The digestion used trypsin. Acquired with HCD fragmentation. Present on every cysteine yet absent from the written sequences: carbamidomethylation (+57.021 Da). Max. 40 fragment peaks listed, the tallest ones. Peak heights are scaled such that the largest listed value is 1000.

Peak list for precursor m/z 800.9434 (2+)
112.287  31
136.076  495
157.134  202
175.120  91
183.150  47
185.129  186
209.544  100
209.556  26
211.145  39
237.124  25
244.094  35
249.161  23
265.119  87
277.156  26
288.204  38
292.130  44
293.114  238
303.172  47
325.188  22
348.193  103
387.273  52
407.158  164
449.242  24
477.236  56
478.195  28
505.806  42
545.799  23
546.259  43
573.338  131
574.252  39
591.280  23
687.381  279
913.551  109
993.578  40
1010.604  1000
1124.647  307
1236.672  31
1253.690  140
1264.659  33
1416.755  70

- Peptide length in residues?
  Its length is 14 residues.

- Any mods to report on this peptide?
  Nope.

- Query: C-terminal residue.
  R, that is, arginine.

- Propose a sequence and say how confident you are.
    AIYENPLLNGEVIR, probability 99%

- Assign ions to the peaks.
  1010.604 [y9], 136.076 [immonium Y], 1124.647 [y10], 687.381 [y6], 293.114 [int YE], 157.134 [a2], 185.129 [b2], 407.158 [int YEN], 1253.690 [y11], 573.338 [y5], 913.551 [y8], 348.193 [b3], 175.120 [y1], 265.119 [int YE-CO], 1416.755 [y12], 477.236 [b4], 387.273 [y3], 183.150 [int PL-CO], 505.806 [y9++], 993.578 [y9-NH3], 574.252 [b5-NH3], 211.145 [int PL], 288.204 [y2], 244.094 [int EN], 1236.672 [y11-NH3], 277.156 [int IY], 449.242 [a4], 249.161 [int IY-CO], 591.280 [b5], 325.188 [int NPL]